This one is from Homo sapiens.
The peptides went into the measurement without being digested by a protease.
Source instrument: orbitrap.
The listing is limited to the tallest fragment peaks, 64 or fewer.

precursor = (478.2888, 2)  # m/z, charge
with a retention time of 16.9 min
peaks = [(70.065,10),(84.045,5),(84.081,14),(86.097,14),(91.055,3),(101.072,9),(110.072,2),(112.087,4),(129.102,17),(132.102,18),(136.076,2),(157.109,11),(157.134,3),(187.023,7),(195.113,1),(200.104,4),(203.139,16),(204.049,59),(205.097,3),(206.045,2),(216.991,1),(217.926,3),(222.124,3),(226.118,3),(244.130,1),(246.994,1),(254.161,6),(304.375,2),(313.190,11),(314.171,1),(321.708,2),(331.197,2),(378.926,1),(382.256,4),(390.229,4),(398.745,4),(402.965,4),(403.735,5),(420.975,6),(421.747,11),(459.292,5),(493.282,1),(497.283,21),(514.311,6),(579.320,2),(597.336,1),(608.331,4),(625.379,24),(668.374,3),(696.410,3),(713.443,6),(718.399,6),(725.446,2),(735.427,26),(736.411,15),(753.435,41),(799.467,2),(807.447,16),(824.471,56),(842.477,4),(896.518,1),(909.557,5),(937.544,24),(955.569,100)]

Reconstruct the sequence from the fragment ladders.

Precursor record: m/z 478.2888 | charge 2+ | neutral mass 954.563 Da.

y series read C-terminus first; origin at water plus a proton (19.018):
y1 132.102: +113.084 = L/I
y2 203.139: +71.037 = A
y3 331.197: +128.058 = Q
y4 459.292: +128.095 = K
y ion 799.467: +340.175 = residues left unassigned
Subtracting the last y ion from MH+: 156.10 = R

For the b series, read from the N-terminus and start from a proton (1.007):
b2 254.161: +253.154 = a gap that may be P + R (this step gives no order)
b3 382.256: +128.095 = K
b4 497.283: +115.027 = D
b5 625.379: +128.096 = K
b6 753.435: +128.056 = Q
b7 824.471: +71.036 = A
From the final b ion to the full peptide (MH+, water subtracted): 113.09 = L/I

Across the two ladders, b 254.161 to the complement of y 799.467: 97.05 = P

RPKDKQAL is the matched peptide, and its calculated mass is 954.561 Da. Note that the steps do not separate L from I.

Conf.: 0.99
Ion assignments: 70.065 imm P; 84.045 imm Q-NH3; 84.081 imm K-NH3; 86.097 imm L/I; 101.072 imm Q; 112.087 imm R-NH3; 132.102 y1; 200.104 int QA; 203.139 y2; 244.130 int KD; 254.161 b2; 313.190 b5++; 314.171 y3-NH3; 331.197 y3; 382.256 b3; 403.735 b7-H2O++; 459.292 y4; 497.283 b4; 597.336 int PKDKQ; 625.379 b5; 668.374 int PKDKQA; 725.446 a6; 735.427 b6-H2O; 736.411 b6-NH3; 753.435 b6; 799.467 y7; 807.447 b7-NH3; 824.471 b7; 955.569 precursor